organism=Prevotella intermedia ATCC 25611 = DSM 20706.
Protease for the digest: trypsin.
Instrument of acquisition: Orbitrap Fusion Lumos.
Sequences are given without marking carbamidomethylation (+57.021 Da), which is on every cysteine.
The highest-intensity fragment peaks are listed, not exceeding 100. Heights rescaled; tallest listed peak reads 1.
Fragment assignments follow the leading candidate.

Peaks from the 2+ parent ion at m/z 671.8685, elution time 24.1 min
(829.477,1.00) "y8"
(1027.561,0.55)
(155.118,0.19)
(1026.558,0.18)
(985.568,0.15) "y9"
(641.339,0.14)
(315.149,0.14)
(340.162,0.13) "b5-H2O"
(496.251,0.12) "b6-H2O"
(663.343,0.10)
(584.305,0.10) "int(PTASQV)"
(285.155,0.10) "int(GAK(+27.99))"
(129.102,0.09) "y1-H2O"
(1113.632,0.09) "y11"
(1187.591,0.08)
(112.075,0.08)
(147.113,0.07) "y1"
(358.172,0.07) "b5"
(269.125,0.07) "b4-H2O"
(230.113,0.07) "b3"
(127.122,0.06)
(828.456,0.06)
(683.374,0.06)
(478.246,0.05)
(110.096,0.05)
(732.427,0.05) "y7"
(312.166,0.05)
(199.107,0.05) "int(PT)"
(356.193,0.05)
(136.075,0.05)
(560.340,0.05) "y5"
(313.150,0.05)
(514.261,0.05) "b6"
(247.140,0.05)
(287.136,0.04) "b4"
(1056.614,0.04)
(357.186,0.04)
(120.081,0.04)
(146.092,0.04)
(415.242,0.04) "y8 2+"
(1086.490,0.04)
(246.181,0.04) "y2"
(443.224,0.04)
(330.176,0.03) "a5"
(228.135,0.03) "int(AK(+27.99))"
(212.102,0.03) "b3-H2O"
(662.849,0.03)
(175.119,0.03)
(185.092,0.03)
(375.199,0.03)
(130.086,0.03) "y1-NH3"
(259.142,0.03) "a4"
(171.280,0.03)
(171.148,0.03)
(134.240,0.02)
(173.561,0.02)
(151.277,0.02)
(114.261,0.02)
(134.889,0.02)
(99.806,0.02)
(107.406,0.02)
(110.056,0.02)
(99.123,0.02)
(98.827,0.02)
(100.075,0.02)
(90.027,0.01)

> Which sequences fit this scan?
AGTGAK(+27.99)PTASQVVK, probability 0.90